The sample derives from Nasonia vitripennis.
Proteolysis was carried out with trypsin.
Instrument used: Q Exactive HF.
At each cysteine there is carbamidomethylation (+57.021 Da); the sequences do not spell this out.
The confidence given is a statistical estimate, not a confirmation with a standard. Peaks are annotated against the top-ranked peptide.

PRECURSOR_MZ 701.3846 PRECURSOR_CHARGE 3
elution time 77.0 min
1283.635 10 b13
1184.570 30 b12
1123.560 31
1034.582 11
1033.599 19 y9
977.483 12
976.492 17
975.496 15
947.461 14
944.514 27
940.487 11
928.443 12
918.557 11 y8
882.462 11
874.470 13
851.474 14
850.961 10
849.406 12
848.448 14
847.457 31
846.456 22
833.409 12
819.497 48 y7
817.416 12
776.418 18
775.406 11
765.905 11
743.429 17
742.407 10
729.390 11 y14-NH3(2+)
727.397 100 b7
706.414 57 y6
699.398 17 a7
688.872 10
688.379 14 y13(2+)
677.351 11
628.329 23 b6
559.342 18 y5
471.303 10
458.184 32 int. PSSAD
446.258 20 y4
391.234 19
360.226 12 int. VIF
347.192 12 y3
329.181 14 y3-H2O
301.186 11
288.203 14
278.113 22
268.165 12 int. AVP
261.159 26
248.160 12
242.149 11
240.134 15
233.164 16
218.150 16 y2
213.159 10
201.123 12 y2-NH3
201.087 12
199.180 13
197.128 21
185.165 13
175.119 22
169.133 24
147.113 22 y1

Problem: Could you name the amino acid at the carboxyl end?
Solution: K, that is, lysine.

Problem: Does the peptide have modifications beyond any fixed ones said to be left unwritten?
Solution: None.

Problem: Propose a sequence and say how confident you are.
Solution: KLEGEAVPSSADVIFIVEAK - very strong, 99%

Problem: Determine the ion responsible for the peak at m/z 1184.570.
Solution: You are looking at b12 at m/z 1184.570, which corresponds to the first 12 residues (KLEGEAVPSSAD), charge 1+.

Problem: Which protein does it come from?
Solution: Apolipophorins (A0A7M7T6M4), residues 3997 to 4016; it is shared, with other genes numbering 3.

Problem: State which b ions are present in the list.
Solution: b6, b7, b12 and b13.